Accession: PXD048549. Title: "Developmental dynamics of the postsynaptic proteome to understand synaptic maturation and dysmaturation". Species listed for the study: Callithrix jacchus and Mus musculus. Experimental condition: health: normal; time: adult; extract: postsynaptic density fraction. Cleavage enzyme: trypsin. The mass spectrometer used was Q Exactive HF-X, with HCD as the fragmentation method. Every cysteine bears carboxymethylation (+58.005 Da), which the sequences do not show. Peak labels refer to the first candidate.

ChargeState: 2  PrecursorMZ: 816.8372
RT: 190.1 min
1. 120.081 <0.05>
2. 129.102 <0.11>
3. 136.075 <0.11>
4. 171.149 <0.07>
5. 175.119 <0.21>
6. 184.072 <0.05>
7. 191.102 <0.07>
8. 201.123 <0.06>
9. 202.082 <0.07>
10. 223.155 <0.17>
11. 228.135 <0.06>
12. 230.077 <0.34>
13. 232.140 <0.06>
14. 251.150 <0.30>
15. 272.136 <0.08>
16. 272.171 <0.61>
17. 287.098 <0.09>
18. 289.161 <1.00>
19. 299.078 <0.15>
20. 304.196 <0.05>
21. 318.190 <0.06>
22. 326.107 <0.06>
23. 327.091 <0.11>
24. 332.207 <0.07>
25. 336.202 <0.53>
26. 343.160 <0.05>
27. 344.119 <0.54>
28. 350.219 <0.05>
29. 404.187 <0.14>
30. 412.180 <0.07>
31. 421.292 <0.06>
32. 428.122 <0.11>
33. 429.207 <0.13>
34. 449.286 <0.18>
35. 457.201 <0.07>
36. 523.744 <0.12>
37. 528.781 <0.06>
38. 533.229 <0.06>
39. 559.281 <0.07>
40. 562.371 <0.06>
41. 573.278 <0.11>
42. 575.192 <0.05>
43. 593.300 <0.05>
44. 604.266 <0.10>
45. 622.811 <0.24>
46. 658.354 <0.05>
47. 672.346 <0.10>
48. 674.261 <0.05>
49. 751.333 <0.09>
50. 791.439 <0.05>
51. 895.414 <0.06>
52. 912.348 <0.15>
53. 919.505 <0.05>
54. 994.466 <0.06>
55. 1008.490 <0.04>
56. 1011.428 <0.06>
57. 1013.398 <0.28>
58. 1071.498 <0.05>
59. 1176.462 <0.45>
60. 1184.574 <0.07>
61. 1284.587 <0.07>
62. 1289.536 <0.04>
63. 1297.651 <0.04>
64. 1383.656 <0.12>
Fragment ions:
* 175.119 = y1 +R
* 289.161 = y2 +N
* 404.187 = y3 +N(+0.98)
* 533.229 = y4 +E
* 604.266 = y5 +A
* 751.333 = y6 +F
* 912.348 = y7 +C
* 1013.398 = y8 +T
* 1176.462 = y9 +Y
* 1289.536 = y10 +I
* 230.077 = b2 +ND
* 287.098 = b3 +G
* 344.119 = b4 +G
* 457.201 = b5 +I
* 272.136 = y2-NH3
* 326.107 = b4-H2O
* 327.091 = b4-NH3
* 202.082 = a2
* 429.207 = a5
* 228.135 = internal GGI
* 343.160 = internal DGGI
* 120.081 = immonium F
* 136.075 = immonium Y
Potential peptides:
* NDGGIYTCFAEN(+0.98)NR, probability 0.98
PTMs: deamidation on N12 | Chemical formula: C67H97N19O27S | Calculated monoisotopic mass: 1631.6522 Da | Mass error: +4.7 ppm | Intensity explained: 49% | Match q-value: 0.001 | Measured neutral mass: 1631.660 Da | Residues the ladder does not order: N1-D2